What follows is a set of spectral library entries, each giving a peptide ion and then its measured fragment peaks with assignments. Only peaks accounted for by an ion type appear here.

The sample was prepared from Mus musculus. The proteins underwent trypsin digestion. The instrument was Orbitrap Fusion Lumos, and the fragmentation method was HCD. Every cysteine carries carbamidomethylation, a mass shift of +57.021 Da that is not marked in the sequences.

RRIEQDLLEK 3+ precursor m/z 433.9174
894.48(4) [b7-NH3]
781.40(7) [b6-NH3]
577.32(25) [b9^2+]
563.32(9) [y9-H2O^2+]
538.31(3) [b4-NH3]
512.80(27) [b8^2+]
456.26(38) [b7^2+]
427.91(2) [precursor-H2O^3+]
399.71(100) [b6^2+]
391.20(3) [b6-NH3^2+]
342.20(4) [b5^2+]
278.17(3) [b4^2+]
276.15(5) [y2]
258.14(10) [y2-H2O]
147.11(31) [y1]
130.09(32) [y1-NH3]
129.10(39) [y1-H2O]
112.09(2) [imm(R-NH3)]
Confidence: high